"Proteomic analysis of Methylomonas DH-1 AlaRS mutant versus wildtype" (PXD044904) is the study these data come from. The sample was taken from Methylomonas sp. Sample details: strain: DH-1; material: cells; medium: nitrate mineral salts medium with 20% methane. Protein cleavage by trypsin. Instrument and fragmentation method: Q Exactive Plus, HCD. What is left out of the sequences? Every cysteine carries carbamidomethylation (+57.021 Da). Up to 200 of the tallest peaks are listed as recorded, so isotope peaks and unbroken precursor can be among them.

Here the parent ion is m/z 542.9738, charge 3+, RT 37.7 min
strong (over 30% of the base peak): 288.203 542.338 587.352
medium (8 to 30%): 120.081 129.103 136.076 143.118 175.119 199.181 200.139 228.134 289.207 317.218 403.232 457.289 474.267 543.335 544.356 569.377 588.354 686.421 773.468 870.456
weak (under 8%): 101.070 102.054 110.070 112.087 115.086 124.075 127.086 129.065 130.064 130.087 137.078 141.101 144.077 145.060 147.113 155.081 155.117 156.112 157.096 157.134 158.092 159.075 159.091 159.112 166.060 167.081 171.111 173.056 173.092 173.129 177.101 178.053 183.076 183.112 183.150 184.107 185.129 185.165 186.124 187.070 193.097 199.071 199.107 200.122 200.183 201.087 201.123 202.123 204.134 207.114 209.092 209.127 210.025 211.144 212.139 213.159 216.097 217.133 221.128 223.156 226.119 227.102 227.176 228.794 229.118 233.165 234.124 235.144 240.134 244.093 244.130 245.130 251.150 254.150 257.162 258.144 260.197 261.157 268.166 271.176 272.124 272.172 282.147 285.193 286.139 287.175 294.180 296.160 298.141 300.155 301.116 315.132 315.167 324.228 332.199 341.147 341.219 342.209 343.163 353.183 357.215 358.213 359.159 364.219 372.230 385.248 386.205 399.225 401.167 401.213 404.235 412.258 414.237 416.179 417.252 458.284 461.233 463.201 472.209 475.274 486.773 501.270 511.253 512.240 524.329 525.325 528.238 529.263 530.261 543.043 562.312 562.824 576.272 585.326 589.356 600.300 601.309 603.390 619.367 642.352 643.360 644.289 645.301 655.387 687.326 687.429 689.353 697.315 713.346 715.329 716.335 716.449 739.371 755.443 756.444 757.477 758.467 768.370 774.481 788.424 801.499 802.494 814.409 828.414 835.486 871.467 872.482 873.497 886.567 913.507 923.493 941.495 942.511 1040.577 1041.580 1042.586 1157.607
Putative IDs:
1. IIDKN[+0.9840]GIDAVLADLR	50%
2. IIDKN[+0.9840]GIDAVLADIR	50%
These differ only by I and L, which have the same mass.
Neutral mass: 1625.900 Da
Ions assigned, assuming the first:
| m/z | ion |
|---|---|
| 288.203 | y2 |
| 587.352 | y5 |
| 474.267 | y4 |
| 199.181 | a2 |
| 175.119 | y1 |
| 289.207 | y2 M+1 |
| 686.421 | y6 |
| 588.354 | y5 M+1 |
| 403.232 | y3 |
| 870.456 | b8 |
| 143.118 | internal GI-CO |
| 941.495 | b9 |
| 872.482 | y8 |
| 201.123 | internal ID-CO |
| 173.056 | internal N[+0.9840]G |
| 185.129 | internal LA |
| 244.130 | internal DK |
| 157.134 | internal LA-CO |
| 271.176 | y2-NH3 |
| 185.165 | internal VL-CO |
| 286.139 | internal N[+0.9840]GI |
| 227.176 | b2 |
| 475.274 | y4 M+1 |
| 300.155 | internal IDA |
| 1157.607 | y11 |
| 158.092 | y1-NH3 |
| 871.467 | b8 M+1 |
| 642.352 | b6 |
| 1042.586 | y10 |
| 187.070 | internal DA |
| 229.118 | internal ID |
| 171.111 | internal GI |
| 359.159 | internal DKN[+0.9840] |
| 159.075 | internal DA-CO |
| 585.326 | b5 |
| 294.180 | y5^2+ |
| 687.429 | y6 M+1 |
| 213.159 | internal VL |
| 145.060 | internal N[+0.9840]G-CO |
| 386.205 | y3-NH3 |
| 200.183 | a2 M+1 |
| 401.167 | internal N[+0.9840]GID |
| 643.360 | b6 M+1 |
| 1040.577 | b10 |
| 416.179 | internal DKN[+0.9840]G |
| 589.356 | y5 M+2 |
| 399.225 | internal IDAV |
| 112.087 | immonium R-NH3 |
| 414.237 | internal KN[+0.9840]GI |
| 1041.580 | b10 M+1 |
| 404.235 | y3 M+1 |
| 357.215 | internal IDK |
| 923.493 | b9-H2O |